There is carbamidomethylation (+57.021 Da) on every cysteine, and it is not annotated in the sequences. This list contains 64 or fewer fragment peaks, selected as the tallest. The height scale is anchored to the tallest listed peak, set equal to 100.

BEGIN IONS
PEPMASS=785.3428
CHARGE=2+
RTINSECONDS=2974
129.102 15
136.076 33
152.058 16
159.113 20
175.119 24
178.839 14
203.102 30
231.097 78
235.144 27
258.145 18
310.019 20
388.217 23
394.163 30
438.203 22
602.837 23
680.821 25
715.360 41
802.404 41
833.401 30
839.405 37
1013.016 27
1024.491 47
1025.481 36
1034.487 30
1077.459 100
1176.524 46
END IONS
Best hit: TEYVCDSPTEGPSK (confidence 90%)
Mods: only the fixed ones
Monoisotopic mass: 1568.6665 Da
Explained intensity: 51%
Bond coverage: 6 of 13
Species: Mus musculus
What each peak is:
y10	1077.459
b2	231.097
y11	1176.524
y8	802.404
y7	715.360
imm Y	136.076
b3	394.163
a2	203.102
y4	388.217
y1-H2O	129.102

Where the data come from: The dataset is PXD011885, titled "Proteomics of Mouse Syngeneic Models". The specimen is from Mus musculus. The sample: strain: EMT6; tumor type: breast cancer; extract: membrane-enriched fraction. Protease used: trypsin. How were the spectra acquired? On Q Exactive, using HCD.